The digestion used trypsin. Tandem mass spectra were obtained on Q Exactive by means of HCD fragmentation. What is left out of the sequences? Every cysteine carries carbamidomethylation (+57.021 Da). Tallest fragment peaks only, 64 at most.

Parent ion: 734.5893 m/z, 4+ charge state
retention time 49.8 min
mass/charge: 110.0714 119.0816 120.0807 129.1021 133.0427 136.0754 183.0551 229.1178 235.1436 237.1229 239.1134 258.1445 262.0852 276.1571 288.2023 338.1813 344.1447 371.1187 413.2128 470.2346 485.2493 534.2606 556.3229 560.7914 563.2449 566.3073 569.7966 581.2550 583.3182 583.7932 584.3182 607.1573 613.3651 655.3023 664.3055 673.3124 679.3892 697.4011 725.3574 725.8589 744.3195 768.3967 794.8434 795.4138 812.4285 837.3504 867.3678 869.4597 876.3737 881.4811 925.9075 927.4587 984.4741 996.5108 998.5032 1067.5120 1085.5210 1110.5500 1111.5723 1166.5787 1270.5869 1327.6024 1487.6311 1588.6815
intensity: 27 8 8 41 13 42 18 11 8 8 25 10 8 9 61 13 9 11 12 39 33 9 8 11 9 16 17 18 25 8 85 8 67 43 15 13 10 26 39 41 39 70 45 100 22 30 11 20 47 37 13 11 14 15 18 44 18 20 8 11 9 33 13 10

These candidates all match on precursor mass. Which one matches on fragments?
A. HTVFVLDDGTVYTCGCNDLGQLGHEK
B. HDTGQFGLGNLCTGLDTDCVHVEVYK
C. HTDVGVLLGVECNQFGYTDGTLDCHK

Answer: A, HTVFVLDDGTVYTCGCNDLGQLGHEK. Matches among the b and y ions: 26 for A, 0 for B and 1 for C.

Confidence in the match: 99%
Peak identities: 276.1571 [y2+] | 413.2128 [y3+] | 470.2346 [y4+] | 583.3182 [y5+] | 768.3967 [y7+] | 881.4811 [y8+] | 996.5108 [y9+] | 1110.5500 [y10+] | 1270.5869 [y11+] | 1327.6024 [y12+] | 664.3055 [y12++] | 1487.6311 [y13+] | 744.3195 [y13++] | 1588.6815 [y14+] | 794.8434 [y14++] | 876.3737 [y15++] | 925.9075 [y16++] | 239.1134 [b2+] | 338.1813 [b3+] | 485.2493 [b4+] | 584.3182 [b5+] | 697.4011 [b6+] | 812.4285 [b7+] | 927.4587 [b8+] | 984.4741 [b9+] | 1085.5210 [b10+] | 129.1021 [y1-H2O+] | 258.1445 [y2-H2O+] | 655.3023 [y12-H2O++] | 867.3678 [y15-H2O++] | 566.3073 [b5-H2O+] | 679.3892 [b6-H2O+] | 1067.5120 [b10-H2O+] | 534.2606 [b10-H2O++] | 1166.5787 [b11-H2O+] | 583.7932 [b11-H2O++] | 556.3229 [a5+] | 229.1178 [int LD] | 262.0852 [int TC] | 344.1447 [int LDD] | 110.0714 [Imm-H] | 120.0807 [Imm-F] | 133.0427 [Imm-C(cam)] | 136.0754 [Imm-Y]